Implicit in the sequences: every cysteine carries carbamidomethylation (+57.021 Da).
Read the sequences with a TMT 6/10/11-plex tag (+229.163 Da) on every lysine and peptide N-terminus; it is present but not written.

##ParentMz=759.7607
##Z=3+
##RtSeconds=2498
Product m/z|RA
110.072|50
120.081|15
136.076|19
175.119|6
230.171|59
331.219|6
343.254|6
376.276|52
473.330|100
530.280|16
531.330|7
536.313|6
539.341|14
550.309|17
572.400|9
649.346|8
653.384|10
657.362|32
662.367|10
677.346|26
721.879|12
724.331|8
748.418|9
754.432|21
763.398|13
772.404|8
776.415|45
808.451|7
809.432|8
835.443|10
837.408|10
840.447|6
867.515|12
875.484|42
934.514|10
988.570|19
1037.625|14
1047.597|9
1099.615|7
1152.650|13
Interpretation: GNEFVVIHN[Deamidated]GIITNYK 0.99
Modified residues: deamidation on N9
Share of listed intensity explained: 59%
Bonds covered: 13 of 15
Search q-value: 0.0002
From protein: Glutamine--fructose-6-phosphate aminotransferase [isomerizing] 2 (GFPT2, O94808)
Residues: 112-127
Organism: Homo sapiens
Measured neutral mass: 2276.260 Da
Order not fixed by the main ion series: G1-E3
Assignments:
- 110.072: immonium H
- 120.081: immonium F
- 136.076: immonium Y
- 230.171: intact tag
- 376.276: y1
- 530.280: b3
- 539.341: y2
- 649.346: b10++
- 653.384: y3
- 677.346: b4
- 748.418: a5
- 754.432: y4
- 776.415: b5
- 867.515: y5
- 875.484: b6
- 988.570: b7
- 1037.625: y7
- 1152.650: y8

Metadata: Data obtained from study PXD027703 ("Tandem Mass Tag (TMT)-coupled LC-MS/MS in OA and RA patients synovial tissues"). This one is from Homo sapiens. Sample details: run type: fraction series; material: synovial tissue; mixed groups: rheumatoid arthritis pools and osteoarthritis pools; extract: high pH reversed-phase peptide fraction. Proteins were cut into peptides with trypsin. The mass spectrometer used was Q Exactive, with HCD as the fragmentation method.